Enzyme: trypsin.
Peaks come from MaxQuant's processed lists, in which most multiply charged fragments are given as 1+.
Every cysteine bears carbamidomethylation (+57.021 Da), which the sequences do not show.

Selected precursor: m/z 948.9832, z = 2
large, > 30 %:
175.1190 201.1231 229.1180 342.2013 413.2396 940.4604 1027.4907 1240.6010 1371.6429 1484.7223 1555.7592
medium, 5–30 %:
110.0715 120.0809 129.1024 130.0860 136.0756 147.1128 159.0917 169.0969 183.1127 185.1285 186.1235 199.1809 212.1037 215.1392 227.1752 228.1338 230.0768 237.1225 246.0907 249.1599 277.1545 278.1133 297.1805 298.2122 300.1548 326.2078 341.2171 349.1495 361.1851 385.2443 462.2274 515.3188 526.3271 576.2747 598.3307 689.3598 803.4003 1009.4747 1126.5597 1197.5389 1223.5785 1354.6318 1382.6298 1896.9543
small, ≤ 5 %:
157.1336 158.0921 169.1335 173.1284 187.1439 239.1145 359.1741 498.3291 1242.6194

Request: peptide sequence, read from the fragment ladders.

Taking the precursor at m/z 948.9832 with its charge of 2+, we get a neutral mass of 1895.952 Da.

The y series is read from the C-terminus and starts from water plus a proton (19.018):
y1 175.1190: +156.1012 = R
y? 361.1851: +186.0661 = maybe W, or A + D, or E + G; order not shown
y? 462.2274: +101.0423 = T
y? 576.2747: +114.0473 = N
y? 689.3598: +113.0851 = L/I
y? 803.4003: +114.0405 = N
y? 940.4604: +137.0601 = H
y? 1027.4907: +87.0303 = S
y? 1126.5597: +99.0690 = V
y? 1240.6010: +114.0413 = N
y? 1371.6429: +131.0419 = M
y? 1484.7223: +113.0794 = L/I
y? 1555.7592: +71.0369 = A
Step from the final y ion to the whole peptide (MH+): 341.20 = a gap of unknown composition

For the b series, read from the N-terminus and start from a proton (1.007):
b2 229.1180: +228.1107 = maybe D + L/I, or E + V, or M + P; order not shown
b3 342.2013: +113.0833 = L/I
b4 413.2396: +71.0383 = A
b5 526.3271: +113.0875 = L/I

Sequence with mass gaps: [228.1107]LALMNVSHNLNT[186.0661]R. L is written for L/I.

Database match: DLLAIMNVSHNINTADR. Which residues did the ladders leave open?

- DL: calculated 228.111, observed 228.1107
- AD: calculated 186.064, observed 186.0661
The whole peptide comes to 1895.952 Da, against 1895.952 measured.

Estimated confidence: almost certain, 99%
Peak identities: 342.2013 = b3; 413.2396 = b4; 1371.6429 = y12; 1027.4907 = y9; 229.1180 = b2; 1240.6010 = y11; 175.1190 = y1; 1484.7223 = y13; 201.1231 = a2; 940.4604 = y8; 1555.7592 = y14; 1126.5597 = y10; 803.4003 = y7; 1896.9543 = p; 110.0715 = H immonium; 526.3271 = b5; 576.2747 = y5; 185.1285 = int(LA); 689.3598 = y6; 1009.4747 = y9-H2O; 227.1752 = int(LL); 298.2122 = int(LLA); 199.1809 = int(LL-CO); 246.0907 = int(MN); 1223.5785 = y11-NH3; 462.2274 = y4; 228.1338 = int(NI); 361.1851 = y3; 385.2443 = a4; 157.1336 = int(LA-CO); 359.1741 = int(IMN); 498.3291 = a5; 158.0921 = y1-NH3